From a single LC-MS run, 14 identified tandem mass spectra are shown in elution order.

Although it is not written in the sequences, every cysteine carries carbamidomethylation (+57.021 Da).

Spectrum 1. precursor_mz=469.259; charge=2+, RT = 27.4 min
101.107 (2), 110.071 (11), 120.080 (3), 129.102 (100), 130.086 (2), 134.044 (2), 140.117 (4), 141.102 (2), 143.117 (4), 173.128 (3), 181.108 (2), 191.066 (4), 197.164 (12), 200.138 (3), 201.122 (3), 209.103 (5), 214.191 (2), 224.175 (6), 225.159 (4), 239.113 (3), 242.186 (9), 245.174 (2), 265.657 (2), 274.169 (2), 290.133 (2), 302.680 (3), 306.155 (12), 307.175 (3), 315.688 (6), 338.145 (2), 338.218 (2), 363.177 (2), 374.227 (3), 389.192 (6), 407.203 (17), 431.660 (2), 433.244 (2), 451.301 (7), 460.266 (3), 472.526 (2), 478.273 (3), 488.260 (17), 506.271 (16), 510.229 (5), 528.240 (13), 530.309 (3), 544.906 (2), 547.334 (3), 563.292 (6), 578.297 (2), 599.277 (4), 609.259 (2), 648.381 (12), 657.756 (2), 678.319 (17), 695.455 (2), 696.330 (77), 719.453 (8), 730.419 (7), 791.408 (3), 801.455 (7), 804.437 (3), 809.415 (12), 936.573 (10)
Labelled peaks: 134.044 (y1), 191.066 (y2), 290.133 (y3), 528.240 (y5), 599.277 (y6), 696.330 (y7), 809.415 (y8), 242.186 (b2), 547.334 (b5), 274.169 (b5^2), 648.381 (b6), 374.227 (b7^2), 510.229 (y5-H2O), 678.319 (y7-H2O), 791.408 (y8-H2O), 224.175 (b2-H2O), 225.159 (b2-NH3), 530.309 (b5-NH3), 265.657 (b5-NH3^2), 315.688 (b6-H2O^2), 730.419 (b7-NH3), 101.107 (a1), 214.191 (a2), 173.128 (int(TV-CO)), 181.108 (int(AH-CO)), 201.122 (int(TV)), 209.103 (int(AH)), 239.113 (int(HT)), 306.155 (int(PAH)), 407.203 (int(PAHT)), 506.271 (int(PAHTV)), 563.292 (int(PAHTVG)), 110.071 (immonium H)
Top candidate: KLPAHTVGD
Match confidence: almost certain
Calculated monoisotopic mass: 936.5029 Da
Matched intensity: 56%
Bond coverage: 8 of 8
Protein: Progranulin (GRN, P28799)
Location: 273-281
Residues whose order the peaks leave open: none

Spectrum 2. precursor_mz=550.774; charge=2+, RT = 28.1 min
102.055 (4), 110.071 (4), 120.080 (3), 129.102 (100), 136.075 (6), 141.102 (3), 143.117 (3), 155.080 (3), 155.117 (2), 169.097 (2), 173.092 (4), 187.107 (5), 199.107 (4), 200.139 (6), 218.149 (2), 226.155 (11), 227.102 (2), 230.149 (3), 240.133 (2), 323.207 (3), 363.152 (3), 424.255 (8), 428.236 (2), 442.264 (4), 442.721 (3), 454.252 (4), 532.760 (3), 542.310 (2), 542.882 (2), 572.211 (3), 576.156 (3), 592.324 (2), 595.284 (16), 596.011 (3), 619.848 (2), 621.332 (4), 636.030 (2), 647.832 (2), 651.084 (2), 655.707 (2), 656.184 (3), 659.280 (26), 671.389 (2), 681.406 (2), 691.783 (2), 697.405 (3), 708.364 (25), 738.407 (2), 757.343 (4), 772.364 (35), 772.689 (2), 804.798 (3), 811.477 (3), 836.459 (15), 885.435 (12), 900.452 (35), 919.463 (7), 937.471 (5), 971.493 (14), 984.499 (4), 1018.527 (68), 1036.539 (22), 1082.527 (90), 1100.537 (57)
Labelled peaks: 659.280 (y5), 772.364 (y6), 900.452 (y7), 971.493 (y8), 442.264 (b4), 919.463 (b8), 595.284 (y5-CH4SO), 708.364 (y6-CH4SO), 836.459 (y7-CH4SO), 424.255 (b4-H2O), 102.055 (a1), 173.092 (a2), 1100.537 (precursor), 136.075 (immonium Y)
Top candidate: EAKLSRM(ox)SY
Match confidence: almost certain
Calculated monoisotopic mass: 1099.5332 Da
Matched intensity: 37%
Bond coverage: 5 of 8
Protein: Solute carrier family 35 member F5 (SLC35F5, Q8WV83)
Location: 212-220
Residues whose order the peaks leave open: S5-S8

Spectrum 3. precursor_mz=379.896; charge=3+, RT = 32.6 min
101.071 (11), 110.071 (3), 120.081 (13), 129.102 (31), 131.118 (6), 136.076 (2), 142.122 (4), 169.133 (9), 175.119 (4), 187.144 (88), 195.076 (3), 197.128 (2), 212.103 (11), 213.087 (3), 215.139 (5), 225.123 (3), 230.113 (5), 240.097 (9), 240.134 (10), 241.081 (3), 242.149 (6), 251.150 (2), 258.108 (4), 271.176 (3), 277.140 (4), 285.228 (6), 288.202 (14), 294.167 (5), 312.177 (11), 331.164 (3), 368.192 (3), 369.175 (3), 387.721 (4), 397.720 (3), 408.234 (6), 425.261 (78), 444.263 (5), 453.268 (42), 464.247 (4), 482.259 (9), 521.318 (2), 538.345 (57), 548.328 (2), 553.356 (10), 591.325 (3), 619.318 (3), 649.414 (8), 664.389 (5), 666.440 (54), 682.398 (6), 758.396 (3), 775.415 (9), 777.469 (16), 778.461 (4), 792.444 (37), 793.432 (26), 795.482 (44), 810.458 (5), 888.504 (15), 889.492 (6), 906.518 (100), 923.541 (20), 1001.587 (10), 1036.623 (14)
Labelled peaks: 288.202 (y2), 425.261 (y3), 538.345 (y4), 666.440 (y5), 795.482 (y6), 923.541 (y7), 1036.623 (y8), 215.139 (b2), 271.176 (y2-NH3), 408.234 (y3-NH3), 521.318 (y4-NH3), 649.414 (y5-NH3), 777.469 (y6-H2O), 778.461 (y6-NH3), 906.518 (y7-NH3), 453.268 (y7-H2O^2), 197.128 (b2-H2O), 187.144 (a2), 230.113 (int(QE-CO)), 240.097 (int(QE-H2O)), 242.149 (int(LQ)), 251.150 (int(IH)), 258.108 (int(QE)), 294.167 (int(HR)), 101.071 (immonium Q), 110.071 (immonium H)
Top candidate: TLQEKIHRL
Match confidence: almost certain
Calculated monoisotopic mass: 1136.6666 Da
Matched intensity: 67%
Bond coverage: 7 of 8
Protein: Centrosomal protein CEP57L1 (CEP57L1, Q8IYX8)
Location: 61-69
Residues whose order the peaks leave open: R8-L9

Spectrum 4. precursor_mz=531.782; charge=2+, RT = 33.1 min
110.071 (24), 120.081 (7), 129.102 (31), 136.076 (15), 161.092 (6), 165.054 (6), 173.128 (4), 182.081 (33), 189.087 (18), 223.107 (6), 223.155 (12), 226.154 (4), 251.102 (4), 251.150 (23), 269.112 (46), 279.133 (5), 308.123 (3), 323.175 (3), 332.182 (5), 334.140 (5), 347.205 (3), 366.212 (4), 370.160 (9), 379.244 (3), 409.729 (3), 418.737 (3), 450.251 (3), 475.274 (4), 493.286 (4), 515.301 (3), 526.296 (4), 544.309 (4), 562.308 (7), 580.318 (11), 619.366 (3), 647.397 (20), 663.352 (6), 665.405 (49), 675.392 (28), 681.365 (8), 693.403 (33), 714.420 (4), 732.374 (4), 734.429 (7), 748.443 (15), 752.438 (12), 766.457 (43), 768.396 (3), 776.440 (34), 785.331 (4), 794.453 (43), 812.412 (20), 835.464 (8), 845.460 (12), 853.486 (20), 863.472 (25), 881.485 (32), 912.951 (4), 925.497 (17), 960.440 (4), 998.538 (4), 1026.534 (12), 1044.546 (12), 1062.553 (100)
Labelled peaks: 182.081 (y1), 269.112 (y2), 370.160 (y3), 812.412 (y7), 925.497 (y8), 251.150 (b2), 379.244 (b3), 493.286 (b4), 580.318 (b5), 693.403 (b6), 347.205 (b6^2), 794.453 (b7), 881.485 (b8), 251.102 (y2-H2O), 475.274 (b4-H2O), 562.308 (b5-H2O), 675.392 (b6-H2O), 776.440 (b7-H2O), 863.472 (b8-H2O), 223.155 (a2), 665.405 (a6), 766.457 (a7), 853.486 (a8), 1062.553 (precursor), 161.092 (int(TS-CO)), 189.087 (int(TS)), 110.071 (immonium H), 136.076 (immonium Y)
Top candidate: HLKNSITSY
Match confidence: almost certain
Calculated monoisotopic mass: 1061.5506 Da
Matched intensity: 73%
Bond coverage: 8 of 8
Protein: Metal-response element-binding transcription factor 2 (MTF2, Q9Y483)
Location: 547-555
Residues whose order the peaks leave open: none

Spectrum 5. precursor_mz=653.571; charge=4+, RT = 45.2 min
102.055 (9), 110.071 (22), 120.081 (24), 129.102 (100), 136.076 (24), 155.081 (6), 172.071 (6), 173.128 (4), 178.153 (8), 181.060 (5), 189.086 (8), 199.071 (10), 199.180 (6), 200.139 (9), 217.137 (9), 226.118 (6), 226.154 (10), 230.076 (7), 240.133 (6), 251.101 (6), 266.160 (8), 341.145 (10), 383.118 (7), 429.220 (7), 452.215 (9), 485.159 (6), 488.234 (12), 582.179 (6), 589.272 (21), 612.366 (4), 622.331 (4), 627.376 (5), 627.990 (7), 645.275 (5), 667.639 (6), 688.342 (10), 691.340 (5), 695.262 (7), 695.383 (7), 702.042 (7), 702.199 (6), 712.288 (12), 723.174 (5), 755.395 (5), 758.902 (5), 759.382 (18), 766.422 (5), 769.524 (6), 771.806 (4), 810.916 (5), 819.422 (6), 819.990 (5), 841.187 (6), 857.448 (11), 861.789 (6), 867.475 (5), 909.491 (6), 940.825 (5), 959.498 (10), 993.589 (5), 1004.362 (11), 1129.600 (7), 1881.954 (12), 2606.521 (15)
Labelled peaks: 452.215 (y4), 589.272 (y5), 688.342 (y6), 759.382 (y7), 959.498 (y9), 1129.600 (y11), 691.340 (y13^2), 755.395 (y14^2), 819.422 (y15^2), 1881.954 (y17), 627.990 (y17^3), 695.383 (y7-CH4SO), 810.916 (y15-NH3^2), 199.071 (b2-H2O), 485.159 (b5-H2O), 712.288 (b7-H2O), 102.055 (a1), 189.086 (a2), 110.071 (immonium H)
Top candidate: ESDNGNIMIQKHDGITVAVHKM(ox)AS
Match confidence: highly likely
Calculated monoisotopic mass: 2610.2530 Da
Matched intensity: 30%
Bond coverage: 10 of 23
Protein: Ragulator complex protein LAMTOR5 (LAMTOR5, O43504)
Location: 68-91
Residues whose order the peaks leave open: E1-I7, M8-I9, H12-D13, G14-I15, T16-V17, K21-S24

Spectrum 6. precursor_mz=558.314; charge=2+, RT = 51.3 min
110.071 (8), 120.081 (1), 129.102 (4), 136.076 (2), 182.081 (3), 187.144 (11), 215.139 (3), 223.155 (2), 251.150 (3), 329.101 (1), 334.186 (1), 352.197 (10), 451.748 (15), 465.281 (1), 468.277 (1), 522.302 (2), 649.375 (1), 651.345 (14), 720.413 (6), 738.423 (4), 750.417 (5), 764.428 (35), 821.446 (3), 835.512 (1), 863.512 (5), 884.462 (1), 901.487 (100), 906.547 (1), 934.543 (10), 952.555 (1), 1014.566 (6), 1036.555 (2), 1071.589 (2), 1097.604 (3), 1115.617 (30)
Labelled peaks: 182.081 (y1), 522.302 (y4), 651.345 (y5), 764.428 (y6), 901.487 (y7), 1014.566 (y8), 215.139 (b2), 352.197 (b3), 465.281 (b4), 750.417 (b6), 863.512 (b7), 934.543 (b8), 884.462 (y7-NH3), 334.186 (b3-H2O), 187.144 (a2), 835.512 (a7), 906.547 (a8), 1115.617 (precursor), 223.155 (int(LH-CO)), 251.150 (int(LH)), 110.071 (immonium H), 136.076 (immonium Y)
Top candidate: TLHLERLAY
Match confidence: almost certain
Calculated monoisotopic mass: 1114.6135 Da
Matched intensity: 85%
Bond coverage: 8 of 8
Protein: Melanoma antigen preferentially expressed in tumors (PRAME, P78395)
Location: 454-462
Residues whose order the peaks leave open: none

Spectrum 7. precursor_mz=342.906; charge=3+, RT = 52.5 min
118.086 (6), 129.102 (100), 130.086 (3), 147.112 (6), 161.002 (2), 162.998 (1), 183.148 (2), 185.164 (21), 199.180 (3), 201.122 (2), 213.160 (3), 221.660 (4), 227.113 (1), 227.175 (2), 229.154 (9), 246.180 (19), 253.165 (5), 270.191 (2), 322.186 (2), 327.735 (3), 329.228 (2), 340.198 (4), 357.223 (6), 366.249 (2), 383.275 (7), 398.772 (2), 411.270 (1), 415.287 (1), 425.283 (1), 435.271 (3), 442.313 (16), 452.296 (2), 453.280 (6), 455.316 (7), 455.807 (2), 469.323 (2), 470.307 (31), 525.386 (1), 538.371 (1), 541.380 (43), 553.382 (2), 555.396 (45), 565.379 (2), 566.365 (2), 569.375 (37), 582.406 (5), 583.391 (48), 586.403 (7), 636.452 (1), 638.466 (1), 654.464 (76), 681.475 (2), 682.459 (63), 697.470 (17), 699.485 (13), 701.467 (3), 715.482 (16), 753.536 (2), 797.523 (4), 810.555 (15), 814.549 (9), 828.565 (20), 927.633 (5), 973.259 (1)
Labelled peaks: 118.086 (y1), 227.175 (b2), 383.275 (b3), 470.307 (b4), 583.391 (b5), 682.459 (b6), 810.555 (b7), 455.316 (b8^2), 366.249 (b3-NH3), 452.296 (b4-H2O), 453.280 (b4-NH3), 565.379 (b5-H2O), 566.365 (b5-NH3), 199.180 (a2), 442.313 (a4), 555.396 (a5), 654.464 (a6), 357.223 (int(LRS))
Top candidate: LLRSLVKVV
Match confidence: highly likely
Calculated monoisotopic mass: 1025.6961 Da
Matched intensity: 46%
Bond coverage: 7 of 8
Residues whose order the peaks leave open: none

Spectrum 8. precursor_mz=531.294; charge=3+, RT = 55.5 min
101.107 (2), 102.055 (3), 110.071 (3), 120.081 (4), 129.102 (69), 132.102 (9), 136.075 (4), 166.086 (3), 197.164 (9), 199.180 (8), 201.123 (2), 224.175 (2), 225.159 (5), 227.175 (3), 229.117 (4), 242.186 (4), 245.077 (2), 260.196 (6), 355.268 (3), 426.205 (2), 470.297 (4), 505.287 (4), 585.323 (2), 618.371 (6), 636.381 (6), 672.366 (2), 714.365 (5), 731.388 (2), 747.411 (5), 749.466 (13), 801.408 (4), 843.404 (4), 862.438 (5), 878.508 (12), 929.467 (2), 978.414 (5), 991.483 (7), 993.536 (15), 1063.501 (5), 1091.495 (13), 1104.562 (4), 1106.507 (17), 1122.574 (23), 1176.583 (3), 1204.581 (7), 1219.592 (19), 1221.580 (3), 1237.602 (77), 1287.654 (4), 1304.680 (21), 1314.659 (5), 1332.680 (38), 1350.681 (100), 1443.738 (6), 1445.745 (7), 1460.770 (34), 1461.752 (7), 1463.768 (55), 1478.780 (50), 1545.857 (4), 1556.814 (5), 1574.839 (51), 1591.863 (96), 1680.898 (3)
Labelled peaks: 132.102 (y1), 260.196 (y2), 636.381 (y5), 749.466 (y6), 878.508 (y7), 993.536 (y8), 1122.574 (y9), 1237.602 (y10), 1350.681 (y11), 1463.768 (y12), 242.186 (b2), 355.268 (b3), 470.297 (b4), 714.365 (b6), 843.404 (b7), 1332.680 (b11), 1460.770 (b12), 1104.562 (y9-H2O), 1219.592 (y10-H2O), 1445.745 (y12-H2O), 224.175 (b2-H2O), 225.159 (b2-NH3), 1314.659 (b11-H2O), 1443.738 (b12-NH3), 101.107 (a1), 1304.680 (a11), 1591.863 (precursor), 199.180 (int(LL-CO)), 201.123 (int(LD-CO)), 227.175 (int(LL)), 229.117 (int(LD)), 245.077 (int(DE)), 505.287 (int(RGYK)), 102.055 (immonium E), 136.075 (immonium Y)
Top candidate: KLLDEDEIRGYKL
Match confidence: almost certain
Calculated monoisotopic mass: 1590.8617 Da
Matched intensity: 67%
Bond coverage: 10 of 12
Protein: 17S U2 SnRNP complex component HTATSF1 (HTATSF1, O43719)
Location: 199-211
Residues whose order the peaks leave open: R9-Y11

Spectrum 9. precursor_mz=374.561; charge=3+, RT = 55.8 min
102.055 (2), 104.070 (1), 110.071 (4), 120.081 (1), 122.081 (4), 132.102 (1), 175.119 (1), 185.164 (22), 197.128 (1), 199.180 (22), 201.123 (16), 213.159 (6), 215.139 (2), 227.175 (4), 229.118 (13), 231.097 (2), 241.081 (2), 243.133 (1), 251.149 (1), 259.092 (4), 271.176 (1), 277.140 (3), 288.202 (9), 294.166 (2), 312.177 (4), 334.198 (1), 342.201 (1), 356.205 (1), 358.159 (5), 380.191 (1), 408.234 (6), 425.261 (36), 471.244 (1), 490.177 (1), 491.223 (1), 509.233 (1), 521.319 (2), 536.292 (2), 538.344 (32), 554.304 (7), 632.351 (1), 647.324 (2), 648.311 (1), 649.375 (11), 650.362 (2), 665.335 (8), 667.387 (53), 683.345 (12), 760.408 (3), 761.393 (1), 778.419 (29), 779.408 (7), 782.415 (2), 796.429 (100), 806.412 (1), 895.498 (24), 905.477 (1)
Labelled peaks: 132.102 (y1), 288.202 (y2), 425.261 (y3), 538.344 (y4), 667.387 (y5), 334.198 (y5^2), 796.429 (y6), 895.498 (y7), 227.175 (b2), 271.176 (y2-NH3), 408.234 (y3-NH3), 521.319 (y4-NH3), 649.375 (y5-H2O), 650.362 (y5-NH3), 778.419 (y6-H2O), 779.408 (y6-NH3), 199.180 (a2), 185.164 (int(LV-CO)), 201.123 (int(VE-CO)), 213.159 (int(LV)), 215.139 (int(EI-CO)), 229.118 (int(VE)), 231.097 (int(EE-CO)), 241.081 (int(EE-H2O)), 243.133 (int(EI)), 251.149 (int(IH)), 259.092 (int(EE)), 294.166 (int(HR)), 342.201 (int(LVE)), 358.159 (int(VEE)), 380.191 (int(EIH)), 471.244 (int(LVEE)), 509.233 (int(EEIH)), 536.292 (int(EIHR)), 102.055 (immonium E), 110.071 (immonium H)
Top candidate: LLVEEIHRL
Match confidence: almost certain
Calculated monoisotopic mass: 1120.6604 Da
Matched intensity: 88%
Bond coverage: 7 of 8
Protein: Costars family protein ABRACL (ABRACL, Q9P1F3)
Location: 9-17
Residues whose order the peaks leave open: none

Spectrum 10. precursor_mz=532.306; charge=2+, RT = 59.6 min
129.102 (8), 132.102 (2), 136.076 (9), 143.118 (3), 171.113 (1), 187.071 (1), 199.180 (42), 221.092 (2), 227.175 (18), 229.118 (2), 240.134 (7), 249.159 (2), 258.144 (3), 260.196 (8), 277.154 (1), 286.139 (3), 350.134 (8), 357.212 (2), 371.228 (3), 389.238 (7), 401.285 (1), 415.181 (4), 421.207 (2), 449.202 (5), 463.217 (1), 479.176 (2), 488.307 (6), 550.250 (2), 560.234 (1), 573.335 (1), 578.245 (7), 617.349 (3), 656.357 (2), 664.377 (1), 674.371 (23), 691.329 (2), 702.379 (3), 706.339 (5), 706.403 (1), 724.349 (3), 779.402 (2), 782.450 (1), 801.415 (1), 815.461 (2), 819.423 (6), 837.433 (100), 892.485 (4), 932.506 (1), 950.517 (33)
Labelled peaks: 132.102 (y1), 260.196 (y2), 389.238 (y3), 488.307 (y4), 617.349 (y5), 674.371 (y6), 837.433 (y7), 950.517 (y8), 227.175 (b2), 932.506 (b8), 371.228 (y3-H2O), 656.357 (y6-H2O), 819.423 (y7-H2O), 199.180 (a2), 187.071 (int(GE)), 221.092 (int(YG)), 229.118 (int(EV)), 240.134 (int(EK-H2O)), 249.159 (int(LY-CO)), 258.144 (int(EK)), 277.154 (int(LY)), 286.139 (int(GEV)), 350.134 (int(YGE)), 357.212 (int(VEK)), 415.181 (int(GEVE)), 449.202 (int(YGEV)), 463.217 (int(LYGE)), 136.076 (immonium Y)
Top candidate: ILYGEVEKL
Match confidence: almost certain
Calculated monoisotopic mass: 1062.5961 Da
Matched intensity: 85%
Bond coverage: 8 of 8
Protein: Methionine adenosyltransferase 2 subunit beta (MAT2B, Q9NZL9)
Location: 184-192
Residues whose order the peaks leave open: none

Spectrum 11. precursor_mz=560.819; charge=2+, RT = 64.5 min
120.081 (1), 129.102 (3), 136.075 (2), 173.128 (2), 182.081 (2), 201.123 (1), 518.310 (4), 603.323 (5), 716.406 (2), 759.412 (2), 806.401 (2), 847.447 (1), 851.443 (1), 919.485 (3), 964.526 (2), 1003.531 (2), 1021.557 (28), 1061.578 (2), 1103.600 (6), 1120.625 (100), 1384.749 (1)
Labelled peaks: 518.310 (y4), 851.443 (y7), 964.526 (y8), 603.323 (b5), 716.406 (b6), 847.447 (b7), 1120.625 (precursor), 120.081 (immonium F)
Top candidate: RLAFDIMRV
Match confidence: highly likely
Calculated monoisotopic mass: 1119.6223 Da
Matched intensity: 68%
Bond coverage: 5 of 8
Protein: Histone-lysine N-methyltransferase SMYD3 (SMYD3, Q9H7B4)
Location: 394-402
Residues whose order the peaks leave open: A3-D5, R8-V9

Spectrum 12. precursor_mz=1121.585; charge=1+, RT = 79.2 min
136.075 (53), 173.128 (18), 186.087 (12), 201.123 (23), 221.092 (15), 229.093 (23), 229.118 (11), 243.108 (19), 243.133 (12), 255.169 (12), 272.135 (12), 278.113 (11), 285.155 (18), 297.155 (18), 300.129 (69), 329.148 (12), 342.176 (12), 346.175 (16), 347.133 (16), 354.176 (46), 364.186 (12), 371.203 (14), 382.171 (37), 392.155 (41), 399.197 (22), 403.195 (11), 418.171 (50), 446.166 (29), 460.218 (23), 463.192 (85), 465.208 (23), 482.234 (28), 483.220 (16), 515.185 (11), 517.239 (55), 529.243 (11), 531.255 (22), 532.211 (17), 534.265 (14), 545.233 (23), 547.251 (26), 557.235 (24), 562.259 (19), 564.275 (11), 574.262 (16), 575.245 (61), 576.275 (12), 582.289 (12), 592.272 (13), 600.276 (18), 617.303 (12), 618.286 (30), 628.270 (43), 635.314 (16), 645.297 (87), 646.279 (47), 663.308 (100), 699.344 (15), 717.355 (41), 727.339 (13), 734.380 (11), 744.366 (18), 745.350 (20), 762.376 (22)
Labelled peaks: 201.123 (b2), 364.186 (b3), 592.272 (b6), 663.308 (b7), 762.376 (b8), 243.133 (y2-H2O), 460.218 (b5-H2O), 574.262 (b6-H2O), 575.245 (b6-NH3), 645.297 (b7-H2O), 646.279 (b7-NH3), 744.366 (b8-H2O), 745.350 (b8-NH3), 173.128 (a2), 564.275 (a6), 635.314 (a7), 734.380 (a8), 229.093 (int(GGN)), 243.108 (int(GNA)), 278.113 (int(YGG)), 285.155 (int(NAV)), 300.129 (int(GGNA)), 342.176 (int(GNAV)), 392.155 (int(YGGN)), 136.075 (immonium Y)
Top candidate: SLYGGNAVVEL
Match confidence: almost certain
Calculated monoisotopic mass: 1120.5764 Da
Matched intensity: 46%
Bond coverage: 5 of 10
Protein: Renin receptor (ATP6AP2, O75787)
Location: 253-263
Residues whose order the peaks leave open: S1-L2, G4-N6, V9-L11

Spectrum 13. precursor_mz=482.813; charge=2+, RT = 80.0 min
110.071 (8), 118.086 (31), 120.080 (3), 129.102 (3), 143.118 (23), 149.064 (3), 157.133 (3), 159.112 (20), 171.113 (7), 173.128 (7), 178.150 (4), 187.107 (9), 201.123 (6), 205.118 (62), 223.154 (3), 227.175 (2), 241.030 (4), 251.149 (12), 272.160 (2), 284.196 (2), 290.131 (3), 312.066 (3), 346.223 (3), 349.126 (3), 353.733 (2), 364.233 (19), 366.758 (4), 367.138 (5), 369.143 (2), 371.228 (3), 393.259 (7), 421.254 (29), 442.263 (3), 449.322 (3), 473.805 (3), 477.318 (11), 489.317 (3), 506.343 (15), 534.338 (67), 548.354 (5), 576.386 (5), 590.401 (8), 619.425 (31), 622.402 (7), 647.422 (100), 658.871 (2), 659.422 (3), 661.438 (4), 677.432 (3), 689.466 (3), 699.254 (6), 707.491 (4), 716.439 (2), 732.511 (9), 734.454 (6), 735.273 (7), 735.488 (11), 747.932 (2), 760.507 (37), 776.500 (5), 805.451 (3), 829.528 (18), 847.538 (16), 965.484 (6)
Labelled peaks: 118.086 (y1), 205.118 (y2), 171.113 (b2), 284.196 (b3), 421.254 (b4), 534.338 (b5), 647.422 (b6), 760.507 (b7), 847.538 (b8), 187.107 (y2-H2O), 776.500 (y7-H2O), 829.528 (b8-H2O), 143.118 (a2), 393.259 (a4), 506.343 (a5), 619.425 (a6), 732.511 (a7), 473.805 (precursor-H2O^2), 173.128 (int(LS-CO)), 201.123 (int(LS)), 223.154 (int(LH-CO)), 227.175 (int(LL)), 251.149 (int(LH)), 364.233 (int(LHL)), 477.318 (int(LHLL)), 110.071 (immonium H)
Top candidate: AVLHLLLSV
Match confidence: almost certain
Calculated monoisotopic mass: 963.6117 Da
Matched intensity: 77%
Bond coverage: 7 of 8
Protein: Cytochrome b-245 light chain (CYBA, P13498)
Location: 91-99
Residues whose order the peaks leave open: A1-V2

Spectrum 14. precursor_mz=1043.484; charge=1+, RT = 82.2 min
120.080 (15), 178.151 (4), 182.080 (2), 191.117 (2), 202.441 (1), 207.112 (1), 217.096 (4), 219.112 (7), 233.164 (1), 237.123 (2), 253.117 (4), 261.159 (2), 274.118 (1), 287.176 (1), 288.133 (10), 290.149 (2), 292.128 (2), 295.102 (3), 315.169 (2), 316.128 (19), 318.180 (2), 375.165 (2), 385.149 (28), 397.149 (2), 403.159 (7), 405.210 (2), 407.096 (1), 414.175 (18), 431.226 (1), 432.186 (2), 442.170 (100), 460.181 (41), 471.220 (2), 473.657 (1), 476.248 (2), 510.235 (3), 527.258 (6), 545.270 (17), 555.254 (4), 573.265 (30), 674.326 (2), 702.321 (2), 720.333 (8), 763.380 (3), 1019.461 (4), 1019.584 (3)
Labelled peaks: 182.080 (y1), 253.117 (y2), 471.220 (y4), 316.128 (b3), 403.159 (b4), 460.181 (b5), 573.265 (b6), 720.333 (b7), 442.170 (b5-H2O), 555.254 (b6-H2O), 702.321 (b7-H2O), 288.133 (a3), 375.165 (a4), 432.186 (a5), 545.270 (a6), 191.117 (int(FA-CO)), 219.112 (int(FA)), 233.164 (int(LF-CO)), 261.159 (int(LF)), 274.118 (int(GFS-H2O)), 290.149 (int(FAA)), 292.128 (int(GFS)), 318.180 (int(GLF)), 405.210 (int(FSGL)), 120.080 (immonium F)
Top candidate: (pyro)-QGFSGLFAAY
Match confidence: almost certain
Calculated monoisotopic mass: 1042.4760 Da
Matched intensity: 75%
Bond coverage: 7 of 9
Protein: Vacuolar protein sorting-associated protein 18 homolog (VPS18, Q9P253)
Location: 242-251
Residues whose order the peaks leave open: Q1-F3

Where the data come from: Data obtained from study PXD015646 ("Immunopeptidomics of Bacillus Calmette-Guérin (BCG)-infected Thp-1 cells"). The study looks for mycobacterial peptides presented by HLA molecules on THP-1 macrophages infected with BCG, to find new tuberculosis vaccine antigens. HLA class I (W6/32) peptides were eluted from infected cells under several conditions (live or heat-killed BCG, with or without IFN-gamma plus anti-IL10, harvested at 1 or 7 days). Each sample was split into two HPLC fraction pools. The peptides were analyzed without enzymatic digestion. Measured on Orbitrap Fusion Lumos.